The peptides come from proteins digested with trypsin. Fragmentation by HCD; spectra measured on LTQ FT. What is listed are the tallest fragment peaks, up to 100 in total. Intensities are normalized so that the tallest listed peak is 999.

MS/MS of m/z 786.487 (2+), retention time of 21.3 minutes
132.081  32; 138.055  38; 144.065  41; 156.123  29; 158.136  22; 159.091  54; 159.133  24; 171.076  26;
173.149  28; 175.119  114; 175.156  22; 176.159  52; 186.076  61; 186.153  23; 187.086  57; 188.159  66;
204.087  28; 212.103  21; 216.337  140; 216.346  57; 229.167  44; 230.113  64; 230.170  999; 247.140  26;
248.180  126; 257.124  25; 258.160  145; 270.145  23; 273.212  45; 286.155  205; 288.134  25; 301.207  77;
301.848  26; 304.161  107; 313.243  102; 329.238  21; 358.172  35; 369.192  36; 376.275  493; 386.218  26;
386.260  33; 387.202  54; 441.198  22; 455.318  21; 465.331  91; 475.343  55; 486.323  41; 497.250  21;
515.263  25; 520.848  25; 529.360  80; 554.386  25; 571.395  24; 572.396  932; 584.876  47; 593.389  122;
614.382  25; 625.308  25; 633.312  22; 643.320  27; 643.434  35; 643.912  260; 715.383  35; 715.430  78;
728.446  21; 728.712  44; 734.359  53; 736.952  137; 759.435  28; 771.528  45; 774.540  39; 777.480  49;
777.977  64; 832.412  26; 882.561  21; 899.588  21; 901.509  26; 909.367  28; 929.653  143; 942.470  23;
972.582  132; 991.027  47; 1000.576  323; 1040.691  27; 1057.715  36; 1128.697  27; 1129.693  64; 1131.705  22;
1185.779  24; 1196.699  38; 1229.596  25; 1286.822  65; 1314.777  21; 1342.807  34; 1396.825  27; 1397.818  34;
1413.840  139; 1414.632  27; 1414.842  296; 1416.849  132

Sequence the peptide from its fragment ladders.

Neutral mass 1570.959 Da (precursor m/z 786.487, 2+).

Series: y; read from: C-terminus; start: water plus a proton (19.018):
y1 376.275: +357.257 = K(+229.16)
y2 475.343: +99.068 = V
y3 572.396: +97.053 = P
y4 929.653: +357.257 = K(+229.16)
y5 1057.715: +128.062 = Q
y6 1185.779: +128.064 = Q
y7 1286.822: +101.043 = T
Subtract the last y ion from the whole peptide (MH+): 285.14 = tentatively E + R, or V + W, order unknown

b series from the N-terminal end, starting value H+ (1.007):
b2 286.155: +285.148 = tentatively E + R, or V + W, order unknown
b3 387.202: +101.047 = T
b4 515.263: +128.061 = Q
b5 643.320: +128.057 = Q
b6 1000.576: +357.256 = K(+229.16)
b8 1196.699: +196.123 = tentatively P + V, order unknown
From the last b ion up to MH+ less water: 357.26 = K(+229.16)

These steps get as far as {285.148}TQQK(tmt)PVK(tmt), leaving the gaps open.

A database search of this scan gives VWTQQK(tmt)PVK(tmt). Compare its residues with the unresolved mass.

VW accounts for the 285.148 gap (calc. 285.148).
Whole peptide: calculated 1570.960 Da, measured 1570.959.

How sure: 99%
Identified fragments:
Imm-W: 159.091
TQ-H2O internal: 212.103
TQ internal: 230.113
tag ion: 230.170
QQ internal: 257.124
a2: 258.160
b2: 286.155
WT internal: 288.134
TQQ internal: 358.172
b3-H2O: 369.192
y1: 376.275
b3: 387.202
K(tmt)P internal: 455.318
y4++: 465.331
y2: 475.343
QK(tmt) internal: 486.323
b4-H2O: 497.250
b4: 515.263
y5-NH3++: 520.848
y5++: 529.360
y3-H2O: 554.386
y3: 572.396
y6-NH3++: 584.876
y6++: 593.389
QQK(tmt) internal: 614.382
b5-H2O: 625.308
b5: 643.320
y7++: 643.912
TQQK(tmt) internal: 715.430
y8-NH3++: 728.446
y8++: 736.952
prec-H2O++: 777.480
prec-NH3++: 777.977
y4: 929.653
a6: 972.582
b6: 1000.576
y5-NH3: 1040.691
y5: 1057.715
y6: 1185.779
b8: 1196.699
y7: 1286.822